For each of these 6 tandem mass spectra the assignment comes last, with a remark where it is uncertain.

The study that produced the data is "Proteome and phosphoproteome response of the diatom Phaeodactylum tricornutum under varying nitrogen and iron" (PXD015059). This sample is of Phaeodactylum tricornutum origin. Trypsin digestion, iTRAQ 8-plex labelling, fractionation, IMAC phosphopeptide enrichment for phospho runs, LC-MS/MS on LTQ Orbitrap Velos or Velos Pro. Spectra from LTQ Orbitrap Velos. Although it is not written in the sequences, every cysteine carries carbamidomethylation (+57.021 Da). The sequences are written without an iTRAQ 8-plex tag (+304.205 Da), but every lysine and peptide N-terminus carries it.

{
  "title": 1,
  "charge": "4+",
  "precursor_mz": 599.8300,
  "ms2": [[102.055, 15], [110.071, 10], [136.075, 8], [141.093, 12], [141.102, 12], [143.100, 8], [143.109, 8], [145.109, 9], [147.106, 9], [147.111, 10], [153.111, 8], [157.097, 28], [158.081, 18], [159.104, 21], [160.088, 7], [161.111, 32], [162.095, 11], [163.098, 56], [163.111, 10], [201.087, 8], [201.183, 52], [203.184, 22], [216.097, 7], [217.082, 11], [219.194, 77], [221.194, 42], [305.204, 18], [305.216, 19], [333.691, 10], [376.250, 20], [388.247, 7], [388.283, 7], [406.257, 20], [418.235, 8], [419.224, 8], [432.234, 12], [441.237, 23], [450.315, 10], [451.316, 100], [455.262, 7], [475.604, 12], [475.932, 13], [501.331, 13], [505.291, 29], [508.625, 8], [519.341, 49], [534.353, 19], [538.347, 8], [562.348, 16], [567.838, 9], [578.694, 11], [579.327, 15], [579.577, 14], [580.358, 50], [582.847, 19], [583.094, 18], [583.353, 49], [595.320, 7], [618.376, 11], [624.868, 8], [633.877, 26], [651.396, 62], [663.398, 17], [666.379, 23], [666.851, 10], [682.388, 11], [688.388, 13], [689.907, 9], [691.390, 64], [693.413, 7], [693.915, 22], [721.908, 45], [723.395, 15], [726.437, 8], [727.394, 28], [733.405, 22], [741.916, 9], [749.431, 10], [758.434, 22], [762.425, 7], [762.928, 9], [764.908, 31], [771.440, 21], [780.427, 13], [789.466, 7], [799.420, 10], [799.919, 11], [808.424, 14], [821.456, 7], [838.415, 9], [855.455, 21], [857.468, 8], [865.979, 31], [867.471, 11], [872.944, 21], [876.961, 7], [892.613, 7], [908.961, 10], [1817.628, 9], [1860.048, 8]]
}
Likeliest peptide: TLM(+15.99)NTEKVQEM(+15.99)K (more likely than not, 80%); or TLM(+15.99)NTEKVQM(+15.99)EK (less likely, 20%)
Observed mass: 2395.291 Da
Peak identities, taking the likeliest candidate:
immonium E 102.055
cleaved tag 305.216
b1 406.257
y4-H2O++ 419.224
y1 451.316
b2-H2O 501.331
b2 519.341
y2-CH4SO 534.353
y3-CH4SO 663.398
b3 666.379
y6++ 693.915
b7++ 721.908
y7-CH4SO++ 726.437
y3 727.394
y7-H2O++ 749.431
y7++ 758.434
b8-NH3++ 762.928
b8++ 771.440
b4 780.427
internal EKVQ 789.466
y4-NH3 838.415
y4 855.455
y9-NH3++ 857.468
y9++ 865.979

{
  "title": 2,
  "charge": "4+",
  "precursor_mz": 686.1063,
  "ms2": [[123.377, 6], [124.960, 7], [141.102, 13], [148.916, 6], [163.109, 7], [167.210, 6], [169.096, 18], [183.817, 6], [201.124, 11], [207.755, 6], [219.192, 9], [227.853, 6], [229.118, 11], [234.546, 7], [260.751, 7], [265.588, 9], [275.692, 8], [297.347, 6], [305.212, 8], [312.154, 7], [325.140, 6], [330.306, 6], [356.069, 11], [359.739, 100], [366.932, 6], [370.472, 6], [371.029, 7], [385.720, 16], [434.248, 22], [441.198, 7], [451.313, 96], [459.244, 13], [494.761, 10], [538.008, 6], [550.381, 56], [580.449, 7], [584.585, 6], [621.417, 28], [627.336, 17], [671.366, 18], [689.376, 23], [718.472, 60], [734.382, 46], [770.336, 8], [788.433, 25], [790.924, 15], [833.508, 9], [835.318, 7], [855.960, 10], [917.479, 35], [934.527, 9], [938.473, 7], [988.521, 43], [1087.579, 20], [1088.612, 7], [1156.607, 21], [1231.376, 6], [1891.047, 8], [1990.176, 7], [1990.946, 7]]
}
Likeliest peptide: EGPTVEAVS(+79.97)PVDLETDPAVK (almost certain, 99%)
Elemental formula: C103[13C]14H194N27[15N]2O43P; Monoisotopic mass: 2740.4033 Da; Precursor mass error: -2.6 ppm; Matched intensity: 65%; Bonds covered: 12 of 19; Observed mass: 2740.396 Da
Peak identities:
internal PA-CO 141.102
internal PA 169.096
internal TV 201.124
internal VE 229.118
y2++ 275.692
cleaved tag 305.212
internal PVD 312.154
y4++ 359.739
b1 434.248
y1 451.313
y2 550.381
y3 621.417
b4-H2O 671.366
b4 689.376
y4 718.472
b5 788.433
y5 833.508
b6 917.479
y6 934.527
b7 988.521
b8 1087.579
b9-H3PO4 1156.607

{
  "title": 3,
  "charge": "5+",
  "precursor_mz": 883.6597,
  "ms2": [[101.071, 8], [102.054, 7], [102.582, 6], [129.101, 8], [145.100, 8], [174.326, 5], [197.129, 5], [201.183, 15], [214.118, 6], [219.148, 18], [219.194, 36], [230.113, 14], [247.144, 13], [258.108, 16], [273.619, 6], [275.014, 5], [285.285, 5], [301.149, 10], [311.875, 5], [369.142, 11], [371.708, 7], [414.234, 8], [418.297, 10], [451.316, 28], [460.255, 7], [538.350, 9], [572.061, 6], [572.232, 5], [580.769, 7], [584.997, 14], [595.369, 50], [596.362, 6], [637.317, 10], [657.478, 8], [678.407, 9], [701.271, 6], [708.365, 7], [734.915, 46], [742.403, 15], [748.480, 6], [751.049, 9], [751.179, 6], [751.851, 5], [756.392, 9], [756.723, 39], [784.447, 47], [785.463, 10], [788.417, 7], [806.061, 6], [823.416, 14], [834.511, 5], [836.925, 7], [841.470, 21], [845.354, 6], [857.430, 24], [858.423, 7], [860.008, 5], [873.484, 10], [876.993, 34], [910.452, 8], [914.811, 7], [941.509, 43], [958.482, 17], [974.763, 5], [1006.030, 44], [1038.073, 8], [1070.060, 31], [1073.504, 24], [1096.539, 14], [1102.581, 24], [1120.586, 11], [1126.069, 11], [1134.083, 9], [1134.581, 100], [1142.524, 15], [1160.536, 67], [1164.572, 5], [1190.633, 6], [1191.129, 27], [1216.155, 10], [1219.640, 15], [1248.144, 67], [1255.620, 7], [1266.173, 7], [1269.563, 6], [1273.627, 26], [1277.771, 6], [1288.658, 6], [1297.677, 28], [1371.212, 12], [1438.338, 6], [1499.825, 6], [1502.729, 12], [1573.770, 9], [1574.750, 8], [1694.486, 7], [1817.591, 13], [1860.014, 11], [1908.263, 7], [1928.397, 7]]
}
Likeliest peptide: IEM(+15.99)EVNKVNAEEQEIGGVFVATQLSDTDM(+15.99)GSK at M+1 (almost certain, 99%)
Elemental formula: C167[13C]21H310N47[15N]3O66S2; Monoisotopic mass: 4412.2495 Da; Matched intensity: 70%; Bonds covered: 26 of 31; Observed mass: 4413.262 Da (M+1 peak)
Peak identities:
immonium Q 101.071
immonium E 102.054
internal VN 214.118
internal VF-CO 219.148
internal TQ 230.113
internal VF 247.144
internal EQ 258.108
internal ATQ 301.149
y4++ 371.708
internal ATQL 414.234
b1 418.297
y1 451.316
y2 538.350
y8++ 580.769
y3 595.369
y3 isotope 596.362
y9++ 637.317
y4-CH4SO 678.407
b7++ 734.915
y4 742.403
b8++ 784.447
b4 823.416
y13++ 836.925
b9++ 841.470
y5 857.430
y5 isotope 858.423
b10++ 876.993
y14++ 910.452
b11++ 941.509
y6 958.482
b12++ 1006.030
b13++ 1070.060
y7 1073.504
y8-CH4SO 1096.539
b14-NH3++ 1126.069
b14++ 1134.581
y8-H2O 1142.524
y8 1160.536
b15++ 1191.129
b16++ 1219.640
b17++ 1248.144
y9-H2O 1255.620
y9 1273.627
b18-H2O++ 1288.658
b18++ 1297.677
b19++ 1371.212
y11 1502.729
y12 1573.770
y12 isotope 1574.750

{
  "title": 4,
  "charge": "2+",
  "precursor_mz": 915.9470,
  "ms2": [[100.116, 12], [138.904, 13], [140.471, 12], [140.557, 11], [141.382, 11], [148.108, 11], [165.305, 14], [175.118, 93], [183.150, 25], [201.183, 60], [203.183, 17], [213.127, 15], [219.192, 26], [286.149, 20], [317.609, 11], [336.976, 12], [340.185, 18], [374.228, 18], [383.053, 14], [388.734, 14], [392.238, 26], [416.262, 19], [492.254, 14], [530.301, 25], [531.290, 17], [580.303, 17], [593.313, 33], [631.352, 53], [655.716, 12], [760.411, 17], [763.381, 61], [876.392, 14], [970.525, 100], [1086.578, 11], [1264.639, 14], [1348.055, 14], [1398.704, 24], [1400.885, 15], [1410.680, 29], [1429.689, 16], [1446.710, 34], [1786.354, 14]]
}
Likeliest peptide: SGGSST(+79.97)PIETNLQR (more likely than not, 65%); or SGGSS(+79.97)TPIETNLQR (less likely, 30%)
Observed mass: 1829.879 Da
Peak identities, taking the likeliest candidate:
y1 175.118
y2-NH3 286.149
internal PIE 340.185
b1 392.238
y3 416.262
y4 530.301
b4 593.313
y5 631.352
y6 760.411
b6-H3PO4 763.381
y8 970.525

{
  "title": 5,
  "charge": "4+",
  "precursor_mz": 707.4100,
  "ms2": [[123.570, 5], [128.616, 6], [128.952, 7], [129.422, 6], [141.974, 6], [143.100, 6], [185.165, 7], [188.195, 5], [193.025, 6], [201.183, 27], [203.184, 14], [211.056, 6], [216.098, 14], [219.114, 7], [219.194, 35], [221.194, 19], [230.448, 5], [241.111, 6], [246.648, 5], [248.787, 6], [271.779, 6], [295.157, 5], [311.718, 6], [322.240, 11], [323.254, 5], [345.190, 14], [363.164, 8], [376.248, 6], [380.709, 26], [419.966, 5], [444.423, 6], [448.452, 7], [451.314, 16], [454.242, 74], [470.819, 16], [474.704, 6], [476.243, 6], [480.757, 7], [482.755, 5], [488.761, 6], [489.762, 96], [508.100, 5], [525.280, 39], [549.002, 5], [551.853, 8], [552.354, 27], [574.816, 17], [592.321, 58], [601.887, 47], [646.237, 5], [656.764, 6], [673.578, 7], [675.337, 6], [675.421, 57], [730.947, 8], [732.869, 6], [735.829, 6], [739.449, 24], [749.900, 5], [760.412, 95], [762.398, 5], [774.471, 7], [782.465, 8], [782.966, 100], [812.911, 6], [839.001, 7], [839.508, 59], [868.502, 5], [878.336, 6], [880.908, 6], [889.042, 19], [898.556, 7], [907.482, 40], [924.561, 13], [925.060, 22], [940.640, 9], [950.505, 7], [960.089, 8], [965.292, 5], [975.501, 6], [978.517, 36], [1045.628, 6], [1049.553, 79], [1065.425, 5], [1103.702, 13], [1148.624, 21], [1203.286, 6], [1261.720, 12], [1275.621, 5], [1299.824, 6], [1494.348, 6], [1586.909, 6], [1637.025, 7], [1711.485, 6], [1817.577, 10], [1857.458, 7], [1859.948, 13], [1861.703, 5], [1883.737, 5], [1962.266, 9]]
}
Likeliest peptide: ASEPAFAAVLSQFVYGKK at M+1 (almost certain, 99%)
Elemental formula: C111[13C]21H209N30[15N]3O34; Monoisotopic mass: 2824.6255 Da; Matched intensity: 50%; Bonds covered: 14 of 17; Observed mass: 2825.611 Da (M+1 peak)
Peak identities:
internal SQ 216.098
internal AF 219.114
internal SQF 363.164
b1 376.248
y1 451.314
y3++ 470.819
internal LSQF 476.243
y4++ 552.354
b3 592.321
y5++ 601.887
y6++ 675.421
y7++ 739.449
b5 760.412
y8++ 782.966
y9++ 839.508
y10++ 889.042
b6 907.482
y11++ 924.561
y11++ isotope 925.060
y3 940.640
b7 978.517
b8 1049.553
y4 1103.702
b9 1148.624

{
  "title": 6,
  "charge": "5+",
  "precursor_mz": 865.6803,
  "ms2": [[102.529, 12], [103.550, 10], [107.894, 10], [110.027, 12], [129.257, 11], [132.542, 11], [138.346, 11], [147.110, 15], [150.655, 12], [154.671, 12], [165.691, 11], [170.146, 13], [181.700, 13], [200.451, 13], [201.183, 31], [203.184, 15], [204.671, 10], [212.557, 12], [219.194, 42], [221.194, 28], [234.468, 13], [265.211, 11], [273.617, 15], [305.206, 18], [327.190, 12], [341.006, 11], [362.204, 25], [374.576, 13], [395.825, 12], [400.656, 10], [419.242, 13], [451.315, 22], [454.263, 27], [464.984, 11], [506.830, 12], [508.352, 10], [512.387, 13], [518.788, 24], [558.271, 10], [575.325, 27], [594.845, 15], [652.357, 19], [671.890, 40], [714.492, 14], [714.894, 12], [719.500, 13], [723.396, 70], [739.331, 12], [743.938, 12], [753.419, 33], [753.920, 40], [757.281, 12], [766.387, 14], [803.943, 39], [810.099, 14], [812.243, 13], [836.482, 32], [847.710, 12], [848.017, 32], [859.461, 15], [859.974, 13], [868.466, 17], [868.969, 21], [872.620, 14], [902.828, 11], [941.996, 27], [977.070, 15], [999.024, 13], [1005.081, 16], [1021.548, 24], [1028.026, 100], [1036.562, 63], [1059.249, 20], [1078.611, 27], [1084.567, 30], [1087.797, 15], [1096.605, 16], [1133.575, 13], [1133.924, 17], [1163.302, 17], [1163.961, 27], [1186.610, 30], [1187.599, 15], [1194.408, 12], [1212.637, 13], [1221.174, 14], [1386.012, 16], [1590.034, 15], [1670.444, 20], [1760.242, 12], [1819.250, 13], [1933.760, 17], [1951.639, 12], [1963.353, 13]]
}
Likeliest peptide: M(+15.99)SLAIAEILKQEGFIGDFETYSENEKK at M+1 (almost certain, 99%)
Elemental formula: C166[13C]28H312N44[15N]4O59S; Monoisotopic mass: 4322.3431 Da; Matched intensity: 43%; Bonds covered: 16 of 26; Observed mass: 4323.365 Da (M+1 peak)
Peak identities:
cleaved tag 305.206
y1 451.315
y3++ 506.830
b3 652.357
y6++ 671.890
b4 723.396
y7++ 753.419
y7++ isotope 753.920
y8++ 803.943
b5 836.482
b10++ 848.017
y9-H2O++ 859.461
y9-H2O++ isotope 859.974
y9++ 868.466
y9++ isotope 868.969
y10++ 941.996
b13++ 1005.081
y12++ 1028.026
b7 1036.562
b14++ 1078.611
y13++ 1084.567
y20+++ 1096.605
y22+++ 1163.302
y15++ 1186.610
b17++ 1221.174